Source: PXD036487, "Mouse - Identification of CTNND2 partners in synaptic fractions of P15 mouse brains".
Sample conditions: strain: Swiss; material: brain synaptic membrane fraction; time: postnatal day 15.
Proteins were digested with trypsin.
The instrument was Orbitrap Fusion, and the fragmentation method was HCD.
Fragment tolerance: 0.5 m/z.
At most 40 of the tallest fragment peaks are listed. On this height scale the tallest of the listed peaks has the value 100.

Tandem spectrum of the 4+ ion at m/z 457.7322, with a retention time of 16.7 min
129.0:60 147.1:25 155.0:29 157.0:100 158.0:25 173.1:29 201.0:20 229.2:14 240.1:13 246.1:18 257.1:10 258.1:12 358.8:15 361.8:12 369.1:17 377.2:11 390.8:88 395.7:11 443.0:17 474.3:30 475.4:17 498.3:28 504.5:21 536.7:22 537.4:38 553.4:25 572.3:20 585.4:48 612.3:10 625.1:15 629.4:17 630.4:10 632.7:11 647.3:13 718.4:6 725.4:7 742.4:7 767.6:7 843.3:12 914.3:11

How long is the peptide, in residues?
Length: 17 residues.

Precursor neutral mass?
1826.900 Da [(m/z − 1.00728) × 4].

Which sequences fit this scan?
KATVGQAEEATIDHTEK
Match confidence: almost certain, 99%

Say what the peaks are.
129.0  y1-H2O
585.4  b6
147.1  y1
201.0  b4(2+)
629.4  y5
229.2  b5(2+)
258.1  y2-H2O or y4(2+)
843.3  y7
914.3  y8 or b9
377.2  y3
612.3  y5-NH3
725.4  y6-NH3
742.4  y6
767.6  b8-H2O

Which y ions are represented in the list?
y1, y3, y5, y6 and y7.

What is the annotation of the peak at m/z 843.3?
m/z 843.3 is y7: the last 7 residues (TIDHTEK), charge 1+.